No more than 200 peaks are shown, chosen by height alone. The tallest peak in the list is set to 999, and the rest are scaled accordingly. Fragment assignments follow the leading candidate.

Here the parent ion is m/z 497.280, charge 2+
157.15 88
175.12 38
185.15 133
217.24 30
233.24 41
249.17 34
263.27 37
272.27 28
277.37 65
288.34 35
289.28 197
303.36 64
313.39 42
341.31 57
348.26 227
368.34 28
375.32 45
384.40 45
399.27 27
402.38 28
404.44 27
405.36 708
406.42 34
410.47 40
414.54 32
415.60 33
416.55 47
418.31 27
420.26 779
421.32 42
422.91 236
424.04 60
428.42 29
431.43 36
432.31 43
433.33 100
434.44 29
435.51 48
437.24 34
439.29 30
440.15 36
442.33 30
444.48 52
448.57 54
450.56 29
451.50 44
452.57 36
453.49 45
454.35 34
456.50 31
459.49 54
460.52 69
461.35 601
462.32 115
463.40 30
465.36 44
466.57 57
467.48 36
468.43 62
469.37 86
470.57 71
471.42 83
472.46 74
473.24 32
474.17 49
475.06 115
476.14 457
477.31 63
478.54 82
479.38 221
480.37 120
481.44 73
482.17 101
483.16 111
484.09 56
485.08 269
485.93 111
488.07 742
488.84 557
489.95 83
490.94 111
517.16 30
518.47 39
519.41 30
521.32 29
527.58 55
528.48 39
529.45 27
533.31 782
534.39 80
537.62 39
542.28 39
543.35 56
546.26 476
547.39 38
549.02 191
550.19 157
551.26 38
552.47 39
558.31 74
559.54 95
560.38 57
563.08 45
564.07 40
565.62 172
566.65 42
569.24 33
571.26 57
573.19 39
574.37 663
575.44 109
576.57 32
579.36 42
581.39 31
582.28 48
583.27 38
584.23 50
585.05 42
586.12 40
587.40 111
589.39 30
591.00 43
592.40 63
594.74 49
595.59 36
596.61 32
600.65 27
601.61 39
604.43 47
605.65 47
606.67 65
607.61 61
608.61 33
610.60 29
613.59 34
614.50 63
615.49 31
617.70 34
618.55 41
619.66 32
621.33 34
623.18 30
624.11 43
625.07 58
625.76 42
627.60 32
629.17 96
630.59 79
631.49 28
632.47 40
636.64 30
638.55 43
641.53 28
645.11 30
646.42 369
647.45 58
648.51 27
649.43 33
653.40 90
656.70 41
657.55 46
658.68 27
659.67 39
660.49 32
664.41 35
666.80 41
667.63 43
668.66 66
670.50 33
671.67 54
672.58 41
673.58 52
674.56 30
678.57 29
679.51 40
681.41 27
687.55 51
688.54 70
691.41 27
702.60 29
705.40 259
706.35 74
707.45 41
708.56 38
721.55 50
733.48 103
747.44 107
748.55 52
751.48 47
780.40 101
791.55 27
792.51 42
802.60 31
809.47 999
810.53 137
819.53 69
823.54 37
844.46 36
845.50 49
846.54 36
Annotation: y6 at 809.47, y4 at 533.31, y3 at 420.26, p-H2O(2+) at 488.07, y6(2+) at 405.36, b5 at 574.37, b4 at 461.35, y5 at 646.42, b6 at 705.40, b3 at 348.26, y2 at 289.28, y6 iso1 at 810.53, b2 at 185.15, b4 iso1 at 462.32, b5 iso1 at 575.44, a4 at 433.33, a2 or y1-H2O at 157.15, y4 iso1 at 534.39, b6 iso1 at 706.35, y5 iso1 at 647.45, y3 iso1 at 421.32, y1 at 175.12
Sequence: AIYLIMNR (confidence 0.99)
Monoisotopic mass: 992.5477 Da
Explained intensity: 40%

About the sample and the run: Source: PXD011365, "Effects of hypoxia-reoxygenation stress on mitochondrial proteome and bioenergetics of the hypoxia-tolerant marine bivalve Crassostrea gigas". Source organism: Magallana gigas. Experimental condition: material: gill mitochondria; extract: phosphoprotein-enriched mitochondrial proteins. The proteins underwent trypsin digestion. Expect fragment mass errors of up to 0.5 m/z.